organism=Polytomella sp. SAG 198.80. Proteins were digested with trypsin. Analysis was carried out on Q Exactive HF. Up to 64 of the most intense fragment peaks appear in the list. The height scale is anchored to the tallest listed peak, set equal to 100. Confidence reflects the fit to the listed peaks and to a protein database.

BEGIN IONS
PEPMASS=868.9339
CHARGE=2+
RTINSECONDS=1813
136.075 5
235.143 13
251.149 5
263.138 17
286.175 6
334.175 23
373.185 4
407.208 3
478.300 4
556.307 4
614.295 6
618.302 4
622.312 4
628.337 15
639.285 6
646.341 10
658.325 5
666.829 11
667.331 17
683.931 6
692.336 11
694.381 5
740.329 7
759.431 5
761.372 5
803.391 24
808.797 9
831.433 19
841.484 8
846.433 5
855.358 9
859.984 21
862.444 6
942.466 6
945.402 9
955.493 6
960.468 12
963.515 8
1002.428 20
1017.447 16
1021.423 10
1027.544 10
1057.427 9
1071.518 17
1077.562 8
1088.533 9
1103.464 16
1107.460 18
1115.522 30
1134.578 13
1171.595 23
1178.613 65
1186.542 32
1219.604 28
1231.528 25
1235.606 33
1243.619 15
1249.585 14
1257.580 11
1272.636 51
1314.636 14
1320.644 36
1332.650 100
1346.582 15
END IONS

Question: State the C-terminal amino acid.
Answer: K (lysine).

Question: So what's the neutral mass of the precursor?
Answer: Evaluating 2 × (m/z − 1.00728) gives 1735.853 Da.

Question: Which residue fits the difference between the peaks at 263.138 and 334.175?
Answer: The match is alanine (A): gap 71.037, residue mass 71.037.

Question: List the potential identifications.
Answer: YVAAPFQEHTDFLAK (firm, 99%)

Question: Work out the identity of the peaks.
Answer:
m/z 478.300: y4
m/z 694.381: y6 +TD
m/z 831.433: y7 +H
m/z 960.468: y8 +E
m/z 1088.533: y9 +Q
m/z 1235.606: y10 +F
m/z 618.302: y10^2+
m/z 1332.650: y11 +P
m/z 666.829: y11^2+
m/z 263.138: b2 +YV
m/z 334.175: b3 +A
m/z 942.466: y8-H2O
m/z 1314.636: y11-H2O
m/z 235.143: a2
m/z 373.185: PFQ internal
m/z 639.285: PFQEH internal
m/z 740.329: PFQEHT internal
m/z 136.075: immonium Y
m/z 667.331: y11^2+ M+1

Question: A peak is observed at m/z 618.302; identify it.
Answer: m/z 618.302 represents y10^2+, namely the last 10 residues (FQEHTDFLAK), charge 2+.

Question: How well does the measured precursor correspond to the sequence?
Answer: Theory gives m/z 868.9358; the error is then -2.1 ppm.

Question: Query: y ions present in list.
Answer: y4, y6, y7, y8, y9, y10 and y11.